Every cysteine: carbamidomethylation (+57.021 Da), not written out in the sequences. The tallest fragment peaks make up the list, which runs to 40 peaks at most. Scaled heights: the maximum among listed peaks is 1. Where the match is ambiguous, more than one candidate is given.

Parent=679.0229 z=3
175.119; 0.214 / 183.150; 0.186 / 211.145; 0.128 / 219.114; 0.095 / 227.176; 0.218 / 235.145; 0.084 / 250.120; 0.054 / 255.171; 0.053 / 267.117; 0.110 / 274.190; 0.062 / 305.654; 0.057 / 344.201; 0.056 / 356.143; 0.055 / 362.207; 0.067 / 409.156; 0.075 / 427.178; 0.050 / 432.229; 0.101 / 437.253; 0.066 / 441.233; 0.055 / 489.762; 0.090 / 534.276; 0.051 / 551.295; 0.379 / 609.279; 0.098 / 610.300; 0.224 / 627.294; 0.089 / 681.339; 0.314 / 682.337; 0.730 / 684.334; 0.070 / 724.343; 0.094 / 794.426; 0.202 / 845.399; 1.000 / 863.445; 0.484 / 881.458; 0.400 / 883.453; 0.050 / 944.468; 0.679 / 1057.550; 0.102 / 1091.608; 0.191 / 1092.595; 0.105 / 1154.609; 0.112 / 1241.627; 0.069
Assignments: 175.119 -> y1+ +R, 274.190 -> y2+ +V, 437.253 -> y3+ +Y, 551.295 -> y4+ +N, 682.337 -> y5+ +M, 845.399 -> y6+ +Y, 944.468 -> y7+ +V, 1057.550 -> y8+ +I, 1154.609 -> y9+ +P, 1241.627 -> y10+ +S, 255.171 -> b2+ +(ac)-IV, 610.300 -> b5+ +SMH, 305.654 -> b5++, 681.339 -> b6+ +A, 794.426 -> b7+ +L, 881.458 -> b8+ +S, 441.233 -> b8++, 489.762 -> b9++ +P, 1091.608 -> b10+ +I, 534.276 -> y4-NH3+, 863.445 -> b8-H2O+, 432.229 -> b8-H2O++, 227.176 -> a2+, 183.150 -> internal PI-CO, 211.145 -> internal PI, 356.143 -> internal SMH, 409.156 -> internal YMN, 427.178 -> internal SMHA
Rank 1: (ac)-IVSMHALSPIVYMNYVR
Confidence in the match: fairly confident, 85%
PTMs: acetylation on the N-terminus | Elemental formula: C93H147N23O24S2 | Precursor mass error: +1.9 ppm | Bond coverage: 13 of 16 | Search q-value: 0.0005 | Taxon: Bombyx mori | Neutral mass: 2034.047 Da | Order not fixed by the main ion series: I1-V2, S3-H5

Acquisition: Taxon: Bombyx mori. The sample: material: whole animal; time: egg, freshly laid (white); stage: egg. Enzyme: trypsin. Precursors were fragmented using HCD; instrument: Orbitrap Exploris 480.